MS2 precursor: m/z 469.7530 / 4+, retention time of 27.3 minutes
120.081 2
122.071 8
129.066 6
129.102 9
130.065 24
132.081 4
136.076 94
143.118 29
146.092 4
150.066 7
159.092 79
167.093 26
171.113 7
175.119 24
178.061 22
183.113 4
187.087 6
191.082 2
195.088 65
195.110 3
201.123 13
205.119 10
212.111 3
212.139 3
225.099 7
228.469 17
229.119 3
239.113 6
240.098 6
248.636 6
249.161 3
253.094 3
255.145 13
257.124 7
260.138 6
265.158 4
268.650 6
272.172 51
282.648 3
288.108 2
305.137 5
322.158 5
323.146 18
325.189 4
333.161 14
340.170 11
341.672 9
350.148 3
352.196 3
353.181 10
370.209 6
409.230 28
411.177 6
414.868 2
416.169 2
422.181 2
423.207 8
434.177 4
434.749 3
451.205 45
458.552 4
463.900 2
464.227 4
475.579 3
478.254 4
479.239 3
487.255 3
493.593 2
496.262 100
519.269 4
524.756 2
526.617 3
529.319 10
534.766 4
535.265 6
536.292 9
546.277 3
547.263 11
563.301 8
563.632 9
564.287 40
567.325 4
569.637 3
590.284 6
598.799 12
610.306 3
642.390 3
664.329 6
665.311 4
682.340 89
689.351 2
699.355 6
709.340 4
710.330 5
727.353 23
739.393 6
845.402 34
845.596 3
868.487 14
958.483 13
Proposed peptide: AVEVTQDHKPELPKER, fairly confident
Modified residues: none; Elemental formula: C81H134N24O27; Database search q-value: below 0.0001; Protein match: Protein phosphatase 1D (PPM1D, O15297); Residues: 210-225; Order not shown by the fragments: A1-V2, E3-V4, T5-D7, H8-K9, P10-E11, P13-E15
Peak assignments:
m/z 175.119: y1+ +R
m/z 265.158: y4++ +PKE
m/z 642.390: y5+ +L
m/z 868.487: y7+ +PE
m/z 434.749: y7++
m/z 567.325: y9++ +HK
m/z 739.393: y12++ +TQD
m/z 171.113: b2+ +AV
m/z 143.118: a2+

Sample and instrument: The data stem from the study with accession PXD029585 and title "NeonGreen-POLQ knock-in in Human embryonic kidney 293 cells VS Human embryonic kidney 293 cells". The material is from Homo sapiens. Experimental condition: strain: HEK-293T; material: nuclear extract; extract: mNeonGreen-Trap immunoprecipitation. Cleaved with trypsin. Mass spectrometer Orbitrap Exploris 480, fragmentation HCD.